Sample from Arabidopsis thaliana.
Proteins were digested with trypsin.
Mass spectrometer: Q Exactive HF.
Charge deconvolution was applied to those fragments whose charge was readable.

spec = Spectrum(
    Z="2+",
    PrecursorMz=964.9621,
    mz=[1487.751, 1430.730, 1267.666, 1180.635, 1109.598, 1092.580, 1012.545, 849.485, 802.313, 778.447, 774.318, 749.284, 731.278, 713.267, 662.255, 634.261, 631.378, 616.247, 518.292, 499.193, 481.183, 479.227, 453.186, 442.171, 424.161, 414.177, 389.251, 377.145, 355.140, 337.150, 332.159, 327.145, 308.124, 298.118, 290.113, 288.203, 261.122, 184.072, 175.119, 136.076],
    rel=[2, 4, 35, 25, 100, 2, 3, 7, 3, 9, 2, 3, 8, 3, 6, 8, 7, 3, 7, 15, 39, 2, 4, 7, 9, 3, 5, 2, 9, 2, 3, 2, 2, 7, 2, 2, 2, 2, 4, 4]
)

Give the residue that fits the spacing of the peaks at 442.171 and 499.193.
The two peaks differ by 57.022; this matches glycine (G), residue mass 57.021.

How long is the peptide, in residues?
A total of 17 residues.

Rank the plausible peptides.
  (pyro)-QWGSGYSAPYAFIETLR [99%]

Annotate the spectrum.
175.119 → y(1)
288.203 → y(2)
389.251 → y(3)
518.292 → y(4)
631.378 → y(5)
778.447 → y(6)
849.485 → y(7)
1012.545 → y(8)
1109.598 → y(9)
1180.635 → y(10)
1267.666 → y(11)
1430.730 → y(12)
1487.751 → y(13)
298.118 → b(2)
355.140 → b(3)
442.171 → b(4)
499.193 → b(5)
662.255 → b(6)
749.284 → b(7)
1092.580 → y(9)-NH3
424.161 → b(4)-H2O
481.183 → b(5)-H2O
731.278 → b(7)-H2O
802.313 → b(8)-H2O
327.145 → a(3)
414.177 → a(4)
634.261 → a(6)
261.122 → int PY
290.113 → int SGY-H2O
308.124 → int SGY
332.159 → int APY
479.227 → int PYAF
136.076 → Y immonium

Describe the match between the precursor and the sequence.
Against the calculated m/z of 964.9625, the error is -0.4 ppm.

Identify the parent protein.
CBS domain-containing protein CBSCBSPB3 (CBSCBSPB3, Q9LF97), residues 207 to 223.

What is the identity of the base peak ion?
The ion at m/z 1109.598 is y(9), corresponding to the last 9 residues (PYAFIETLR), charge 1+.

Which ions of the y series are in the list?
y1, y2, y3, y4, y5, y6, y7, y8, y9, y10, y11, y12 and y13.